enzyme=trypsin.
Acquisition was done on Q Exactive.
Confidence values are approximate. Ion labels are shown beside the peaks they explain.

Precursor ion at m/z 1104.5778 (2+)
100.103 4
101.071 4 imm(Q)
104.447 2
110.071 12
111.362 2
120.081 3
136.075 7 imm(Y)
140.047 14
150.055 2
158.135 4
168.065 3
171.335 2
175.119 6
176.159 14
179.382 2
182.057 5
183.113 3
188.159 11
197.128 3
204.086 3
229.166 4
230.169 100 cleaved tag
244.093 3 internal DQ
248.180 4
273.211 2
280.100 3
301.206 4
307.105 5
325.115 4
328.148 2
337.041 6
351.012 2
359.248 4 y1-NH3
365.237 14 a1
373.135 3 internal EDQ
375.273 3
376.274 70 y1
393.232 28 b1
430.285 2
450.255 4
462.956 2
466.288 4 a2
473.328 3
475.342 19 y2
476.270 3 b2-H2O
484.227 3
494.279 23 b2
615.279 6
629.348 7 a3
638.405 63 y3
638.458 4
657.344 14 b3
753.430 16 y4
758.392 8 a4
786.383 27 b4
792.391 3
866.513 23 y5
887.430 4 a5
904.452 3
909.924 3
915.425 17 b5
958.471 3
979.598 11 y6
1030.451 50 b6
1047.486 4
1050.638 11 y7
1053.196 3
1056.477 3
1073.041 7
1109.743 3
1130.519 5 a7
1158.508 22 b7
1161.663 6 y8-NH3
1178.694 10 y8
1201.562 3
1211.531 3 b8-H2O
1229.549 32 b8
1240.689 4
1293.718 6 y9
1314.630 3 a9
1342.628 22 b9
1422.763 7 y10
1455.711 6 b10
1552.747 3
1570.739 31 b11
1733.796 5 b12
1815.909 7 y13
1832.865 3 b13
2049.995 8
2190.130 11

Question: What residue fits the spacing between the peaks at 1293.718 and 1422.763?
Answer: The spacing of 129.045 matches glutamate (E), whose residue mass is 129.043.

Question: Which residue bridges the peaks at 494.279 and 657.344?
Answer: It works out to 163.065, which fits tyrosine (Y) (residue mass 163.063).

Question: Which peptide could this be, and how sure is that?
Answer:
* (+229.16)-YTYEEDQAILDYVK(+229.16) (confident)

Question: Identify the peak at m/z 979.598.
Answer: What appears at m/z 979.598 is y6, namely the last 6 residues (ILDYVK), charge 1+.